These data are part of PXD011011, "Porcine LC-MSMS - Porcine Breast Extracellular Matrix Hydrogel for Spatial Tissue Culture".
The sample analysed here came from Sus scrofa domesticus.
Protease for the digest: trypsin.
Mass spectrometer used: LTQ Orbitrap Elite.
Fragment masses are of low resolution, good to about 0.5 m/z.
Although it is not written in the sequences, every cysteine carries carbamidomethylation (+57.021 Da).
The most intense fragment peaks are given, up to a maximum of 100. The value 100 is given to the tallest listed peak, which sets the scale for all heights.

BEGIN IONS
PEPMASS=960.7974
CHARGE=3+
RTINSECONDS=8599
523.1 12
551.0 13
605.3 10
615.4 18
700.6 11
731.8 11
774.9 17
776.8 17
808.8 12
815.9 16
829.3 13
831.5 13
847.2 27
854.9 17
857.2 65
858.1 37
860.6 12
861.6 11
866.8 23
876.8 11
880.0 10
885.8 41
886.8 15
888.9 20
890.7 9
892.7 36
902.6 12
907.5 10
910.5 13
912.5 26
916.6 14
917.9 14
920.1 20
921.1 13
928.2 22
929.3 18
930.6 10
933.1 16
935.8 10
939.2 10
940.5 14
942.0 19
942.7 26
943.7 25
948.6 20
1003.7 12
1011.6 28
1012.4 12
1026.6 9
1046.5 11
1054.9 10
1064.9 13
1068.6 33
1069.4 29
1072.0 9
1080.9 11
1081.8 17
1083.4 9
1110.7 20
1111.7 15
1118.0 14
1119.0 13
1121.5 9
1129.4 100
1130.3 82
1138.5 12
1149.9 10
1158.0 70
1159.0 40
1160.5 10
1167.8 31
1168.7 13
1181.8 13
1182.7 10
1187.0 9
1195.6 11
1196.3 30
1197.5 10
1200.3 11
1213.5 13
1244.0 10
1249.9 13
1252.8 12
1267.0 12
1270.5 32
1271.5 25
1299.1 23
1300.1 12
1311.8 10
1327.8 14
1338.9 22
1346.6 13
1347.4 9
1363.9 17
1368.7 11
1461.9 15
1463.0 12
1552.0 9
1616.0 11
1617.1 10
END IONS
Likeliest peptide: GPEGPQGPPGHVGPPGPDECEILDIVMK as its M+1 isotope
Conf.: 98%
PTMs: only the fixed ones | Molecular formula: C125H195N33O41S2 | Calculated monoisotopic mass: 2878.3630 Da | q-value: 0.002 | Observed mass: 2879.370 Da (M+1 peak)
Ion assignments: y5+ or b7-H2O+ 605.3, y14++ 808.8, b18++ 815.9, y7+ 831.5, y15++ 857.2, y16++ 885.8, y8-H2O+ 942.7, y18++ 1003.7, b11+ 1011.6, b11+ isotope 1012.4, y20++ 1080.9, b22++ 1081.8, b12+ 1110.7, b12+ isotope 1111.7, y21++ 1129.4, y22++ 1158.0, b13+ 1167.8, b13+ isotope 1168.7, b24++ 1195.6, y10+ 1249.9, y24++ 1270.5, y25++ 1299.1, y12+ 1461.9, y12+ isotope 1463.0, y14+ 1616.0, y14+ isotope 1617.1